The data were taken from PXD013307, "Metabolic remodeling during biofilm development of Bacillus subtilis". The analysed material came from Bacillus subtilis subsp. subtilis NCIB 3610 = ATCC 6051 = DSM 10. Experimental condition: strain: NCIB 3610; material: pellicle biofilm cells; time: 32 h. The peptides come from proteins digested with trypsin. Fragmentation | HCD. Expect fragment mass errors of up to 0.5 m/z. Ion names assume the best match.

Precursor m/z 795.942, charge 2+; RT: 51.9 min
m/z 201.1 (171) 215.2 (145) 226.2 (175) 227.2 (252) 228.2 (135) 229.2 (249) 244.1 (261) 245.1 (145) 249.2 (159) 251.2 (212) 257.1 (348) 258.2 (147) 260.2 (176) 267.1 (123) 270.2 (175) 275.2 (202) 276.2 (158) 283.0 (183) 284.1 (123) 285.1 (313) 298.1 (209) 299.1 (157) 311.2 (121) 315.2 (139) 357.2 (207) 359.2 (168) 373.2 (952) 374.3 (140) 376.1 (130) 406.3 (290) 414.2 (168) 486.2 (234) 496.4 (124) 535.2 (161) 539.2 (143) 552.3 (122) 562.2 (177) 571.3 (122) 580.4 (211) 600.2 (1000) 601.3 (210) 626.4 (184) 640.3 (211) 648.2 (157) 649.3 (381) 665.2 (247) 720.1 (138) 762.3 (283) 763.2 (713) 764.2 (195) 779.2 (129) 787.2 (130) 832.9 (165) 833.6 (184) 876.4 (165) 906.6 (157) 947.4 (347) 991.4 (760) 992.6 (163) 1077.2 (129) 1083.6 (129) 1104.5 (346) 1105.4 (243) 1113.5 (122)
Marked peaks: y3 = 373.2, y4 = 486.2, y10 = 1113.5, b2 = 315.2, b4 = 535.2, b5 = 648.2, b2-17 = 298.1, precursor-18^2 = 787.2, y3 13C = 374.3
Match: KWYGLIMNVLPEK
Probability correct: 0.98
Other possibilities: none
Modifications: none
Molecular formula: C76H119N17O18S
Calculated monoisotopic mass: 1589.8640 Da
Intensity explained: 15%
Bond coverage: 6 of 12
From protein: Uncharacterized protein YyaQ (yyaQ, P37507)
Position in protein: 39-51
Measured neutral mass: 1589.869 Da
Stretches of unproven order: K1-W2, I6-V9, P11-K13